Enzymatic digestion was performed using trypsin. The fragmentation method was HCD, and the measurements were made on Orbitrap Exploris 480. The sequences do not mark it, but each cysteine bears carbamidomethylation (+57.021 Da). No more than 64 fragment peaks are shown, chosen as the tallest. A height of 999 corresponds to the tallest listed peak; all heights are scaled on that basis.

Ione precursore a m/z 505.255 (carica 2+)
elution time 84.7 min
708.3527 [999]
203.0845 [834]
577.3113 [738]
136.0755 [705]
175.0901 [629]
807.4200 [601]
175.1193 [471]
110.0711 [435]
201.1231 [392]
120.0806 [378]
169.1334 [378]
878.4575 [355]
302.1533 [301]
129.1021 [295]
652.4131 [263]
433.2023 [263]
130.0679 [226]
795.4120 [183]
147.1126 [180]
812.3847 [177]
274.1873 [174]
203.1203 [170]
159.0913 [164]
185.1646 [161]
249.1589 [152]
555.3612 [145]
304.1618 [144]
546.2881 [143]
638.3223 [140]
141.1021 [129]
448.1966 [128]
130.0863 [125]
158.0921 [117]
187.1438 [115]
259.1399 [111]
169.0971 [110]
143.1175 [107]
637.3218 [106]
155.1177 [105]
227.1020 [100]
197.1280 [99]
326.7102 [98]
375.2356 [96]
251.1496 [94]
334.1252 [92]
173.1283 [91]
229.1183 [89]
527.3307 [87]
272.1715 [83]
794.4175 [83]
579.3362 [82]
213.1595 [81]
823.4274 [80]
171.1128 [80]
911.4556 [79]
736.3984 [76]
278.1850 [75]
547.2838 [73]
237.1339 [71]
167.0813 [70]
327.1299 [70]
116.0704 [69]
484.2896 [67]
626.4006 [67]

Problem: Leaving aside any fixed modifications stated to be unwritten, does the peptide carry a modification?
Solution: None to report.

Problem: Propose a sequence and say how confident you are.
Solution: {"MAVMAMVTR": "confident"}

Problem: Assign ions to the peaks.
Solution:
- 708.3527: y6+
- 203.0845: b2+
- 577.3113: y5+
- 175.0901: a2+
- 807.4200: y7+
- 175.1193: y1+
- 201.1231: internal-VT
- 878.4575: y8+
- 302.1533: b3+
- 158.0921: y1-NH3+
- 259.1399: y2-NH3+
- 143.1175: internal-AV-CO
- 375.2356: y3+
- 334.1252: internal-MAM
- 173.1283: internal-VT-CO
- 171.1128: internal-AV

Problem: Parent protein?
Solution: 5'-deoxynucleotidase HDDC2 (Hddc2, Q3SXD3), residues 48 to 56.

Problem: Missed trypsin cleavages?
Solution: It has none.

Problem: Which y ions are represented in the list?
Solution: y1, y3, y5, y6, y7 and y8.